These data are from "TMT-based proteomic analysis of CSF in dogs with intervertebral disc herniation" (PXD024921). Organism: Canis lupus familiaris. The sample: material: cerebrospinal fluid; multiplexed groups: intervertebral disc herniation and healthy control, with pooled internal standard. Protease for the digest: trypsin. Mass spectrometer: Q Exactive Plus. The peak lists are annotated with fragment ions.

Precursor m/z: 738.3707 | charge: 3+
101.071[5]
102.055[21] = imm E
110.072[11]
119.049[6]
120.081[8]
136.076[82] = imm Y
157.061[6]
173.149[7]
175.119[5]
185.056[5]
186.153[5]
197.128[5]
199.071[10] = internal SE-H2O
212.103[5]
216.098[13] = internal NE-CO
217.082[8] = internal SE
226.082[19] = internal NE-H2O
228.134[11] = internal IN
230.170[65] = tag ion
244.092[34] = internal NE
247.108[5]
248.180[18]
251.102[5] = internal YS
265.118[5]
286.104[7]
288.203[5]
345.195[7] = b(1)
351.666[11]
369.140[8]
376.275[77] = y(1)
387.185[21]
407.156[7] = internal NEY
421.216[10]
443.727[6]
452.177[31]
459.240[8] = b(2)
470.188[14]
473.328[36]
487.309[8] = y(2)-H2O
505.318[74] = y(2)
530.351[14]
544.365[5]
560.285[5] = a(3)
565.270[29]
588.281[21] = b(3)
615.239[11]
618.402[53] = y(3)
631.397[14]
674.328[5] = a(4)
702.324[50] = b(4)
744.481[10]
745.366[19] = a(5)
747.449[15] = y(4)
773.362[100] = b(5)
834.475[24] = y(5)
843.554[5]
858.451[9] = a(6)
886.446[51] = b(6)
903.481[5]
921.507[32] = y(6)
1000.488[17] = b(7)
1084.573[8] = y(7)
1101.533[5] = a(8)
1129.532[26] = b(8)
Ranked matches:
1. (+229.16)-DNENAINEYSSELEK(+229.16) (0.99)
Modifications: a TMT 6/10/11-plex tag on the N-terminus and a TMT 6/10/11-plex tag on K15
Elemental formula: C88[13C]8H151N21[15N]2O36
Calculated mass: 2212.0901 Da
Error: +0.1 ppm
Backbone bonds with an ion: 14 of 14
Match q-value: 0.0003